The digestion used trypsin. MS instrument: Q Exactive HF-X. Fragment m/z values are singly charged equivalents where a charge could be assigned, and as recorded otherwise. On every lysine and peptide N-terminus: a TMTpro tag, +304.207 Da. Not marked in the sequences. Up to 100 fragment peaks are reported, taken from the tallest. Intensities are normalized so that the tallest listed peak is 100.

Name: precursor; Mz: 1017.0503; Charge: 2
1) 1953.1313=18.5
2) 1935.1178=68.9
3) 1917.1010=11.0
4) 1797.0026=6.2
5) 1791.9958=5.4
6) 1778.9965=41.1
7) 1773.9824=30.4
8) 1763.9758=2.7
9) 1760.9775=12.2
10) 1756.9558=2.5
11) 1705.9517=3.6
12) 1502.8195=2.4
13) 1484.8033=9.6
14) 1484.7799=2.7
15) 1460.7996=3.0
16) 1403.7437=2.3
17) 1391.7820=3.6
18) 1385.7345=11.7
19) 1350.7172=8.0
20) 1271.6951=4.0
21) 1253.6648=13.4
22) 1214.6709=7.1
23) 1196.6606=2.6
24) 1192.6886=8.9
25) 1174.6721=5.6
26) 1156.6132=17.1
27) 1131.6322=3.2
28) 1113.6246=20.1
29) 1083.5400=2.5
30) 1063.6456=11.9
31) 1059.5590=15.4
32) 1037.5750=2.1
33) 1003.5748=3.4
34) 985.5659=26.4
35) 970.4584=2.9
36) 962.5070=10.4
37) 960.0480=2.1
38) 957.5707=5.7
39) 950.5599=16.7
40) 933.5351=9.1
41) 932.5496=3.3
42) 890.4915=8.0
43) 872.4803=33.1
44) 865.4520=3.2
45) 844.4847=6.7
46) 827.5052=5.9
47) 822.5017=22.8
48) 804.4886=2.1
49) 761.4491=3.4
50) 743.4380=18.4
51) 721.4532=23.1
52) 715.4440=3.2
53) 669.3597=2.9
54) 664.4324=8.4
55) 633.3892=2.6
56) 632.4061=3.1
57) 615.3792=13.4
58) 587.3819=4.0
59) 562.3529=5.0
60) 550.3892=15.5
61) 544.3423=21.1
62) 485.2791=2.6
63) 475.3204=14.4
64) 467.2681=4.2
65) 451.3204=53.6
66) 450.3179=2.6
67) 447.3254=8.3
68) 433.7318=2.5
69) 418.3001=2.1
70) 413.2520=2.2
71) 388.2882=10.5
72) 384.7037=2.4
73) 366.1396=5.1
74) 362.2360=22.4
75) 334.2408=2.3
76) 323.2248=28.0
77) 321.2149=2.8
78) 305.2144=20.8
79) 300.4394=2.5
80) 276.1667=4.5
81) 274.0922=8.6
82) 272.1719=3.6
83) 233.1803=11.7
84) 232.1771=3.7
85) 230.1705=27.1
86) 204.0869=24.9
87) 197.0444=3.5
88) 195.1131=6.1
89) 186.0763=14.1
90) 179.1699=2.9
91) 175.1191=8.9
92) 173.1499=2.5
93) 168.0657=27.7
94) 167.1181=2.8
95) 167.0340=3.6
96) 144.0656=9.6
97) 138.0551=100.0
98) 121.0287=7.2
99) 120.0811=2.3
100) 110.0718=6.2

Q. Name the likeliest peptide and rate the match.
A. GIS[Phospho]AQEIQTGNVK [firm]

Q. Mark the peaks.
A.
305.2144 intact tag
334.2408 a(1)
362.2360 b(1)
447.3254 a(2)
451.3204 y(1)
467.2681 y(6)-NH3++
475.3204 b(2)
544.3423 b(3)-H3PO4
550.3892 y(2)
615.3792 b(4)-H3PO4
664.4324 y(3)
721.4532 y(4)
743.4380 b(5)-H3PO4
804.4886 y(5)-H2O
822.5017 y(5)
872.4803 b(6)-H3PO4
932.5496 y(6)-H2O
933.5351 y(6)-NH3
950.5599 y(6)
970.4584 b(6)
985.5659 b(7)-H3PO4
1063.6456 y(7)
1083.5400 b(7)
1113.6246 b(8)-H3PO4
1174.6721 y(8)-H2O
1192.6886 y(8)
1214.6709 b(9)-H3PO4
1271.6951 b(10)-H3PO4
1385.7345 b(11)-H3PO4
1391.7820 y(10)
1460.7996 y(11)-H3PO4
1484.8033 b(12)-H3PO4

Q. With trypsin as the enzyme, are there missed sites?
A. Count: 0.

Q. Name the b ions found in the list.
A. b1, b2, b6 and b7.

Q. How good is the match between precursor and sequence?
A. Calc. m/z 1017.0498, error +0.5 ppm.

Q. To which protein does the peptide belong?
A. Xin actin-binding repeat-containing protein 2 (XIRP2, A4UGR9), residues 866 to 878.